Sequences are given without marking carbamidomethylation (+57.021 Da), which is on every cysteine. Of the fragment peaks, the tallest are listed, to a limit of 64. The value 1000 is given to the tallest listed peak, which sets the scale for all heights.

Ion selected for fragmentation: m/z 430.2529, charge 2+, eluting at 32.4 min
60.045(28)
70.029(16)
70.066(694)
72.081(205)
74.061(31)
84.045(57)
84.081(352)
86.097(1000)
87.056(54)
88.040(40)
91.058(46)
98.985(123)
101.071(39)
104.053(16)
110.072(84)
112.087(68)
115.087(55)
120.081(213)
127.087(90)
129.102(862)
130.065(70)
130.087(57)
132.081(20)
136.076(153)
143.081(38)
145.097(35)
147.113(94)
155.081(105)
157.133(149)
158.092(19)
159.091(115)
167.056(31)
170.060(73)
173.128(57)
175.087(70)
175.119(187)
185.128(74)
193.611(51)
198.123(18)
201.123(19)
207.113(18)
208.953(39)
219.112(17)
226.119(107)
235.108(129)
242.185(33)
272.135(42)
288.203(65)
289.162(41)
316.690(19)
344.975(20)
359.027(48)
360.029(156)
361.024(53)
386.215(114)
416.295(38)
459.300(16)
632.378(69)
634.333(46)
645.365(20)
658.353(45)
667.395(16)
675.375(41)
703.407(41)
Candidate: LATDK(+43.01)LR, 0.25; alternatively (+43.01)-LATDKLR, 0.10; alternatively LATLATNR, 0.05
Precursor neutral mass: 858.491 Da
Identified fragments under the best match: 175.12 is y1 +R | 288.20 is y2 +L | 459.30 is y3 +K(+43.01) | 675.38 is y5 +TD | 185.13 is b2 +LA | 158.09 is y1-NH3 | 658.35 is y5-NH3 | 157.13 is a2 | 74.06 is T immonium | 86.10 is L/I immonium | 88.04 is D immonium | 112.09 is R-NH3 immonium

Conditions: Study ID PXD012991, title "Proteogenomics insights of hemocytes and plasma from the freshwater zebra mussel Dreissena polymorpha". The sample was sourced from Dreissena polymorpha. The protein sample was treated with trypsin for digestion. Instrument for these spectra: Q Exactive.